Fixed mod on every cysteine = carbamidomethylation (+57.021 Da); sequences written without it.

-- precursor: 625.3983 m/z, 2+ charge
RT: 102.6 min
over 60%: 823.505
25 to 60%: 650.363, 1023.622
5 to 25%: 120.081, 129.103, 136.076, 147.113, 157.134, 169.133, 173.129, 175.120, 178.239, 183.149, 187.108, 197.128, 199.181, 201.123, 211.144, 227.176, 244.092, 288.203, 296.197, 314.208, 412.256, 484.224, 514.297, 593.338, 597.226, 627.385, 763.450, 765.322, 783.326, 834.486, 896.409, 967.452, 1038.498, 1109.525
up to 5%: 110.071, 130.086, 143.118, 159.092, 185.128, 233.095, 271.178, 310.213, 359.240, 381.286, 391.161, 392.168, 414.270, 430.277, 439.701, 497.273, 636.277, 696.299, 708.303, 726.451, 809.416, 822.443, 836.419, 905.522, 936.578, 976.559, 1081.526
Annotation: 169.133 (internal-PV-CO) | 173.129 (internal-LS-CO) | 175.120 (y_1) | 183.149 (internal-LP-CO) | 197.128 (internal-PV) | 199.181 (a_2) | 201.123 (internal-LS) | 211.144 (internal-LP) | 227.176 (b_2) | 271.178 (y_2-NH3) | 288.203 (y_2) | 296.197 (b_3-H2O) | 310.213 (internal-LPV) | 314.208 (b_3) | 412.256 (y_7^2+) | 497.273 (y_4-NH3) | 514.297 (y_4) | 627.385 (y_5) | 726.451 (y_6) | 823.505 (y_7) | 1023.622 (y_9)
Interpretation: LLSLPVLPELR
Confidence: 0.99
Mods: none | Molecular formula: C59H104N14O15 | Monoisotopic mass: 1248.7806 Da | Precursor mass error: +1.2 ppm | Cleavages seen: 8 of 10 | Cleavage: one end was not made by the enzyme

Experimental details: Sample: Moorella thermoacetica ATCC 39073. Experimental condition: strain: ATCC 39073. The enzyme used for digestion was trypsin. Instrument: Orbitrap Fusion Lumos, HCD.